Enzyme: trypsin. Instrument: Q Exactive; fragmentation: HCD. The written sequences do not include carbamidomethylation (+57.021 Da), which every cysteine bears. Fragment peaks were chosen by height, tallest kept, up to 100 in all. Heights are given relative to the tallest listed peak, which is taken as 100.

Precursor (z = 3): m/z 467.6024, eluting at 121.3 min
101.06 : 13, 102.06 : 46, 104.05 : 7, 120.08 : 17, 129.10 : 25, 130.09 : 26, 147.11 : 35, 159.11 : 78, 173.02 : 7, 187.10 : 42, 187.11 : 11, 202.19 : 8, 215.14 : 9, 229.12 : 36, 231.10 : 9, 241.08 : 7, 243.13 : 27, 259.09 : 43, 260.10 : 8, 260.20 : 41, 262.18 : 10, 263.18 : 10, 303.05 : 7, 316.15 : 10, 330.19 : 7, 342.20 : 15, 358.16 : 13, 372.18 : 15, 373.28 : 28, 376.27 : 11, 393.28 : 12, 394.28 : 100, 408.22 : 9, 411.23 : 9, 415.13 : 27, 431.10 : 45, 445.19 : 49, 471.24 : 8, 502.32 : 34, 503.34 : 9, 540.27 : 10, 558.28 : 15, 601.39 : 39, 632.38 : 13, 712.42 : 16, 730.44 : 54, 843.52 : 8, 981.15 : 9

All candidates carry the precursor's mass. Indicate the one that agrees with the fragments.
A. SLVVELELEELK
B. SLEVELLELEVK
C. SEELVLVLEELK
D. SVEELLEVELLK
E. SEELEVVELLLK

The peptide is SVEELLEVELLK (D). Tally of matched b and y ions: 2 for A, 4 for B, 5 for C, 11 for D and 3 for E.

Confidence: 99%
Annotated peaks: 159.11 (a2) | 730.44 (y6) | 445.19 (b4) | 102.06 (immonium E) | 259.09 (int. EE) | 260.20 (y2) | 601.39 (y5) | 229.12 (int. VE) | 147.11 (y1) | 502.32 (y4) | 373.28 (y3) | 243.13 (int. EL) | 130.09 (y1-17) | 129.10 (y1-18) | 712.42 (y6-18) | 558.28 (b5) | 372.18 (int. EEL) | 342.20 (int. LEV) | 358.16 (int. VEE) | 187.11 (b2) | 316.15 (b3) | 540.27 (b5-18) | 215.14 (int. EL-28) | 231.10 (int. EE-28) | 471.24 (int. VEEL) | 843.52 (y7) | 241.08 (int. EE-18)